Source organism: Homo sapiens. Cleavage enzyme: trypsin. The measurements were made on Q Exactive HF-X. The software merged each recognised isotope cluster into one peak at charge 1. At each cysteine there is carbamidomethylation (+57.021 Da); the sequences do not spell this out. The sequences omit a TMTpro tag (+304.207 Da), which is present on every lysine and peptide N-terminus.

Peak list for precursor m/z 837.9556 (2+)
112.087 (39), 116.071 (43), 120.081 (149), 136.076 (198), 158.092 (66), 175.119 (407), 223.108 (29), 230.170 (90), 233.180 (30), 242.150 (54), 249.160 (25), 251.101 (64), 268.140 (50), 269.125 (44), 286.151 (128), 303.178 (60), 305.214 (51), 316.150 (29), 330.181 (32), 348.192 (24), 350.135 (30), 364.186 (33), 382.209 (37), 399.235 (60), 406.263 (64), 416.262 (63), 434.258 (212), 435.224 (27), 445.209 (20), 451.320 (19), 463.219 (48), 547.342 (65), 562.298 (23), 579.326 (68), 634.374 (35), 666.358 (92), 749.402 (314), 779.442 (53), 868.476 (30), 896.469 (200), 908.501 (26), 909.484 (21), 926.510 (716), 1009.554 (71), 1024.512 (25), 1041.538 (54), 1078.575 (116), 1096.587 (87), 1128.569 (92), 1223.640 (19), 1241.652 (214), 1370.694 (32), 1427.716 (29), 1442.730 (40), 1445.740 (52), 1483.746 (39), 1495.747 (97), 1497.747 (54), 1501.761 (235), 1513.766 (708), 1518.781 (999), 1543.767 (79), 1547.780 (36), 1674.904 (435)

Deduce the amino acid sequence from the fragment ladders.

Neutral mass 1673.897 Da (precursor m/z 837.9556, 2+).

y series, read from the C-terminus, starting from water plus a proton (19.018):
y1 175.119: +156.101 = R
y2 303.178: +128.059 = Q
y3 416.262: +113.084 = L/I
y4 579.326: +163.064 = Y
y5 666.358: +87.032 = S
y6 779.442: +113.084 = L/I
y7 926.510: +147.068 = F
y8 1041.538: +115.028 = D
y9 1128.569: +87.031 = S
y10 1241.652: +113.083 = L/I
Interval from the last y ion to the full peptide (MH+): 433.25 = E with the terminal +304.21

The b-ion series, read from the N-terminus, with a start of 1.007 (one proton):
b1 434.258: +433.251 = E with the terminal +304.21
b2 547.342: +113.084 = L/I
b3 634.374: +87.032 = S
b4 749.402: +115.028 = D
b5 896.469: +147.067 = F
b6 1009.554: +113.085 = L/I
b7 1096.587: +87.033 = S

The spectrum matches ELSDFISYLQR, whose calculated mass is 1673.895 Da. Caveat: nothing in these steps tells L from I.

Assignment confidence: firm, 99%
Marked peaks: y7 (926.51); p (1674.90); y1 (175.12); b4 (749.40); y10 (1241.65); b1 (434.26); b5 (896.47); imm(Y) (136.08); imm(F) (120.08); y2-NH3 (286.15); b7-H2O (1078.58); y5 (666.36); y9 (1128.57); b7 (1096.59); b6 (1009.55); y4 (579.33); y1-NH3 (158.09); b2 (547.34); a1 (406.26); internal SY (251.10); y3 (416.26); y3-NH3 (399.24); y2 (303.18); y8 (1041.54); internal LQ (242.15); y6 (779.44); whole tag (305.21); internal LSDF (463.22); imm(R-NH3) (112.09); b3 (634.37); internal ISY (364.19); internal FIS-H2O (330.18); internal SDF (350.14); a5 (868.48); internal SY-CO (223.11); internal LSD (316.15); y7-H2O (908.50); y8-NH3 (1024.51); internal FIS (348.19); y4-NH3 (562.30); y7-NH3 (909.48); y10-H2O (1223.64)